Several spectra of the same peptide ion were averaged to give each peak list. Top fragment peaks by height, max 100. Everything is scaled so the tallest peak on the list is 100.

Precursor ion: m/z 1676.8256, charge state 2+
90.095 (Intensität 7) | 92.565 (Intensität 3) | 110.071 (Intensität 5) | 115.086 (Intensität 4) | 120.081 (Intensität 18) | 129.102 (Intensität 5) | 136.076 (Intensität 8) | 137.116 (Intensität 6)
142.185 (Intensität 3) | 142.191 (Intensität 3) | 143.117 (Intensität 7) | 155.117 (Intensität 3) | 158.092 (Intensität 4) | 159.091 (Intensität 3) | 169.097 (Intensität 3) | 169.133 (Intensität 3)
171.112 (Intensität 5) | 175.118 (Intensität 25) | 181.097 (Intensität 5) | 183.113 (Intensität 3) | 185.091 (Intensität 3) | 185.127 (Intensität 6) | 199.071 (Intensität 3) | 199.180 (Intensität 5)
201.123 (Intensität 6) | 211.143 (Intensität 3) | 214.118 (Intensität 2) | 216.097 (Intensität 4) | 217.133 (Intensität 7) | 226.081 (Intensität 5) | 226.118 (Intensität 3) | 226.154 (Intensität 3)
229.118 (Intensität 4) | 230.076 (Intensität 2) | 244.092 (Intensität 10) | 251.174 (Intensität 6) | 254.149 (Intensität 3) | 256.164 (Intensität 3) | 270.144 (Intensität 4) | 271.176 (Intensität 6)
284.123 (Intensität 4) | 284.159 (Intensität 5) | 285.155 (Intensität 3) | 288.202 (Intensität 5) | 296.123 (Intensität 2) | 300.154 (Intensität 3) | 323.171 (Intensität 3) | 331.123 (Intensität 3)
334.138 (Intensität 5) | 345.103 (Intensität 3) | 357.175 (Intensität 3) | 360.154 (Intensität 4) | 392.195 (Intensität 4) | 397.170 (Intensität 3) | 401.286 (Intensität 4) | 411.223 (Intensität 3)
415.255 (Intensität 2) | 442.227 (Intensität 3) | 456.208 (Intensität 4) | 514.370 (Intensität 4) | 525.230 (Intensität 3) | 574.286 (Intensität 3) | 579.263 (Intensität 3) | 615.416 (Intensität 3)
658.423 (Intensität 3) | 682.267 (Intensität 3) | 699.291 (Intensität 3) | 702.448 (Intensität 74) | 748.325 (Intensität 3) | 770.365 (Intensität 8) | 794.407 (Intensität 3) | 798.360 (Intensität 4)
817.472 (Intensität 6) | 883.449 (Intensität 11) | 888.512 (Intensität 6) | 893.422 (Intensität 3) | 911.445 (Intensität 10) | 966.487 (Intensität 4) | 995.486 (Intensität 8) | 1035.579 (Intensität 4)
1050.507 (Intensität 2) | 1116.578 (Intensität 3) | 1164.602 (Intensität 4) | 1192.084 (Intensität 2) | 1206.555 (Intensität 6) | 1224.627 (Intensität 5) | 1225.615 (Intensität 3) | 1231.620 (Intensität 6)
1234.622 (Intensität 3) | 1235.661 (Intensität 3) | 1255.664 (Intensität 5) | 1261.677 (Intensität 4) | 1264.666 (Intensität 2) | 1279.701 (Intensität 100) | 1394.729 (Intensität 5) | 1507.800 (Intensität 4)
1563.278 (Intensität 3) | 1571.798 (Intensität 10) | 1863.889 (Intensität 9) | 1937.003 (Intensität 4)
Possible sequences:
1) GINESDMVLMPDAST[GG]AVIDPFFADSTLIIR: 0.90
Modifications: a diglycine remnant of ubiquitin on T15; Intensity explained: 54%; Protein match: Glutamine synthetase (glnA, P0A9C5); Protein positions: 60-89; Order not fixed by the main ion series: G1-I2, E4-V17, P20-F21
Peak annotations:
- 175.118: y1+
- 288.202: y2+
- 401.286: y3+
- 514.370: y4+
- 615.416: y5+
- 702.448: y6+
- 817.472: y7+
- 888.512: y8+
- 1035.579: y9+
- 1279.701: y11+
- 1394.729: y12+
- 1507.800: y13+
- 171.112: b2+
- 285.155: b3+
- 158.092: y1-NH3+
- 271.176: y2-NH3+
- 397.170: b4-NH3+
- 143.117: a2+
- 201.123: internal-ID-CO
- 216.097: internal-NE-CO
- 226.081: internal-NE-H2O
- 229.118: internal-ID
- 244.092: internal-NE
- 284.123: internal-PDA
- 331.123: internal-NES
- 334.138: internal-FAD
- 357.175: internal-INE
- 360.154: internal-DPF
- 392.195: internal-PFF
- 415.255: internal-STLI
- 120.081: Imm-F

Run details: Biological source: Escherichia coli. Dissociation method: HCD.